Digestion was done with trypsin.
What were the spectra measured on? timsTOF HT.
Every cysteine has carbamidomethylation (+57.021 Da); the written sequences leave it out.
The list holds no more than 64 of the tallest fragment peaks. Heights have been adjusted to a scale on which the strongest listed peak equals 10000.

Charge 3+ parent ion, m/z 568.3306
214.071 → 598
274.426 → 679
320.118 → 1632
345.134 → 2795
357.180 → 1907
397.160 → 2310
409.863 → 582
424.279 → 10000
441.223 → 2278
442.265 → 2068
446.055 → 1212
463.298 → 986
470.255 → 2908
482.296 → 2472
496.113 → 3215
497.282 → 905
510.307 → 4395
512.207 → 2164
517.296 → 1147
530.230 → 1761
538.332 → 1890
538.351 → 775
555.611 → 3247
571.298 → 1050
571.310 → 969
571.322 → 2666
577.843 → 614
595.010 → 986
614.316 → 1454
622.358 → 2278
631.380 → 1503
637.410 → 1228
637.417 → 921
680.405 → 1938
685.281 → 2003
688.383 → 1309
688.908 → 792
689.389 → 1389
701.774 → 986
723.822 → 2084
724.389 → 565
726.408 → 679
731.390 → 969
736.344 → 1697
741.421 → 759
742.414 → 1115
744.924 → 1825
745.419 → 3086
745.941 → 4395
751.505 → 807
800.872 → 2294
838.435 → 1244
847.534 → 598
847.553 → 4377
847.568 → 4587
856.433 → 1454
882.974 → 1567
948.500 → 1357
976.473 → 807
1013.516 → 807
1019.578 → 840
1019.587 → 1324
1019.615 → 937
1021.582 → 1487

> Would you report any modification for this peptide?
Nope.

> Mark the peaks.
357.180: internal-IDQ | 424.279: y7²⁺ | 510.307: y9²⁺ | 538.351: y4 | 571.310: b5 | 622.358: y11-NH3²⁺ | 637.417: y5 | 688.383: y12²⁺ | 724.389: b7-NH3 | 741.421: b7 | 744.924: y13²⁺ | 745.419: y13²⁺ isotope | 838.435: b8-H2O | 847.553: y7 | 856.433: b8 | 1019.587: y9

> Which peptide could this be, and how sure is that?
TIIDQIGDPIVHLLR - 99%

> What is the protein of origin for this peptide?
Chemotaxis protein CheA (NEF87_000981, A0ABY6HMG2), residues 419 to 433.

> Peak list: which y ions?
y4, y5, y7, y9, y12 and y13.

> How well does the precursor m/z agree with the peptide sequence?
Expected m/z 568.3332; deviation -4.6 ppm.